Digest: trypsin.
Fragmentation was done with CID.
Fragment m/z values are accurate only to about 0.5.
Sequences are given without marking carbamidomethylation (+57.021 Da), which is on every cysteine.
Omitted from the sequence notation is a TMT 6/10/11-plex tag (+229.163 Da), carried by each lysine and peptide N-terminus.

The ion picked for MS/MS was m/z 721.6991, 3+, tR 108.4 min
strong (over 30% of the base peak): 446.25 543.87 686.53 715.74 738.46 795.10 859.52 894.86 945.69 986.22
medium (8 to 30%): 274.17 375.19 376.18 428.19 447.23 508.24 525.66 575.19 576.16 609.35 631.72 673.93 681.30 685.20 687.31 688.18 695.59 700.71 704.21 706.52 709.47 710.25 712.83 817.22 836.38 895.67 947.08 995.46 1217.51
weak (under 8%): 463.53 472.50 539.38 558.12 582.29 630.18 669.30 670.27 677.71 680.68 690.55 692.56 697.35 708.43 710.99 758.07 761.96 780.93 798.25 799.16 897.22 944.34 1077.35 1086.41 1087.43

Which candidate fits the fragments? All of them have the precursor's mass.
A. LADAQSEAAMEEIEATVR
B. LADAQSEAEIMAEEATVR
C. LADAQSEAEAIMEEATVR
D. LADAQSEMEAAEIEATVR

LADAQSEAAMEEIEATVR (A). Ion matches (b and y): 11 for A, 6 for B, 6 for C and 7 for D.

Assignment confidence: secure, 99%
Annotated peaks: 274.17: y2, 375.19: y3, 428.19: y4-H2O, 446.25: y4, 447.23: y4+i, 508.24: b8^2, 539.38: y9^2, 543.87: b9^2, 575.19: y5, 576.16: y5+i, 582.29: b4-H2O, 609.35: b10^2, 673.93: b11^2, 709.47: y13-H2O^2, 715.74: prec-H2O^3, 738.46: b12^2, 795.10: b13^2, 859.52: b14^2, 894.86: b15^2, 944.34: b7, 945.69: b16^2, 986.22: b17-H2O^2, 995.46: b17^2, 1077.35: y9, 1086.41: b9, 1217.51: b10